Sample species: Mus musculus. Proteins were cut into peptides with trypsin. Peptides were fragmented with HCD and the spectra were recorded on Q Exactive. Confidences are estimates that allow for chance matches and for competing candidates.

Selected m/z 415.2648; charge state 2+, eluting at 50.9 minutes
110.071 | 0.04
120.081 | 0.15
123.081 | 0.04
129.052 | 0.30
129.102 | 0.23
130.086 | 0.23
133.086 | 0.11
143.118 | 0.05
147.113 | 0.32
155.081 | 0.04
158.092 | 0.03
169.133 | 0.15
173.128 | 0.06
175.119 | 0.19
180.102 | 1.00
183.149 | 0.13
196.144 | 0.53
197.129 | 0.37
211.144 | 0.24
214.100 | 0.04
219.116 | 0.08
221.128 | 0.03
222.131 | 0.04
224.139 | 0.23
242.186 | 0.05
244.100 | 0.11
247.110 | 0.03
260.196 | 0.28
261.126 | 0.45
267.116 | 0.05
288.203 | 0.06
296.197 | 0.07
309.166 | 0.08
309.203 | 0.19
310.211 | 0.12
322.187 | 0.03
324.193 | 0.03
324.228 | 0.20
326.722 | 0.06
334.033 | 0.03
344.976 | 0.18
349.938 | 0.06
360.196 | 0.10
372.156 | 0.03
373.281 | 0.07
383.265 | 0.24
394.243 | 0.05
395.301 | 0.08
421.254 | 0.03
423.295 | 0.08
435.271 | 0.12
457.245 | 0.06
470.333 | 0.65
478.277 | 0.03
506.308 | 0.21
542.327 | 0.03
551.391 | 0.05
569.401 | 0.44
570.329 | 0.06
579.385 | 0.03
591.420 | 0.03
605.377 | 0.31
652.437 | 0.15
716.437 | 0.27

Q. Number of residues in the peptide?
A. Peptide length = 7 residues.

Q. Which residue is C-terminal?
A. K (lysine).

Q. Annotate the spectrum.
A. y1+ +K = 147.113 | y2+ +L = 260.196 | y3+ +L = 373.281 | y4+ +P = 470.333 | y5+ +V = 569.401 | y6+ +M(ox) = 716.437 | b2+ +LM(ox) = 261.126 | b3+ +V = 360.196 | b4+ +P = 457.245 | b5+ +L = 570.329 | y1-H2O+ = 129.102 | y1-NH3+ = 130.086 | y2-H2O+ = 242.186 | y6-CH4SO+ = 652.437 | b2-CH4SO+ = 197.129 | b3-CH4SO+ = 296.197 | p-CH4SO++ = 383.265 | VPL internal = 310.211 | PLL internal = 324.228 | VPLL internal = 423.295

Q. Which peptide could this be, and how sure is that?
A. LM(ox)VPLLK (confidence 99%)

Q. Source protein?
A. Importin-5 (Ipo5, Q8BKC5), residues 706 to 712.